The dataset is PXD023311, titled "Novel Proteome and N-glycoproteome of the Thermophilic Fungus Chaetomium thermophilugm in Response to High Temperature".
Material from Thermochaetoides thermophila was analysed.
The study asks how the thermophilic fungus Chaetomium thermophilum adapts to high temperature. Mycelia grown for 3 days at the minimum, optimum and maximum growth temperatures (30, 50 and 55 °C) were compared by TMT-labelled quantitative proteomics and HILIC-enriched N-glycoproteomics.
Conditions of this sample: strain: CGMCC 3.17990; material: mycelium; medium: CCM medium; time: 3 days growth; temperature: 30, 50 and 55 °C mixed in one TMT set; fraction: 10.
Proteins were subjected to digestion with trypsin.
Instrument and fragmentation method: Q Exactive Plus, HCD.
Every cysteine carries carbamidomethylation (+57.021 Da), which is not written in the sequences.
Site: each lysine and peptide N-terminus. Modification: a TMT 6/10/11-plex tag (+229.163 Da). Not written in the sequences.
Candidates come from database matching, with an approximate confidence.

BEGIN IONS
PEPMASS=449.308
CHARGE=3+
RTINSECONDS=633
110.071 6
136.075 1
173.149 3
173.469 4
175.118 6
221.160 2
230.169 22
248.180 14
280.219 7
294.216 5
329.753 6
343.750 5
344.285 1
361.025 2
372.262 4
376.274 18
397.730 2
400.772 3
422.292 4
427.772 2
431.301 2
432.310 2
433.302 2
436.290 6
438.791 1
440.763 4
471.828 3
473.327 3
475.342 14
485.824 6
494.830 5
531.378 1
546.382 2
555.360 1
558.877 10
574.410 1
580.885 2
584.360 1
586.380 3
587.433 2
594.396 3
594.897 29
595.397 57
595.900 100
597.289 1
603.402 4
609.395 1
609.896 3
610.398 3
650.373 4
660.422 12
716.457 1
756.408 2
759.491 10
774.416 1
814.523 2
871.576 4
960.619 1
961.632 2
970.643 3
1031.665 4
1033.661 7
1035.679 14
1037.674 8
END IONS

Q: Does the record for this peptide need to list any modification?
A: No, none.

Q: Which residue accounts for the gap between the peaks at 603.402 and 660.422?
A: That is a gap of 57.020, so it matches glycine (G) (residue mass 57.021).

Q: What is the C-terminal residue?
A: Lysine [K].

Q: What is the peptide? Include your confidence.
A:
1. KVGGAVK (0.99)

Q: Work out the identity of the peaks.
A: 230.169 = intact tag; 376.274 = y1; 475.342 = y2; 660.422 = y5; 759.491 = y6; 436.290 = b5++; 485.824 = b6++; 294.216 = b1++; 343.750 = b2++; 372.262 = b3++; 603.402 = y4; 871.576 = b5; 586.380 = y4-NH3; 970.643 = b6; 400.772 = b4++; 546.382 = y3

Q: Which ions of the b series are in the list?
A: b1, b2, b3, b4, b5 and b6.

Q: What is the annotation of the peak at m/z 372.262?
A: m/z 372.262 = b3++; the first 3 residues (KVG), charge 2+.

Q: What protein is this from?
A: Putative cell wall protein (CTHT_0063570, G0SEF6, Chaetomium thermophilum), residues 287 to 293.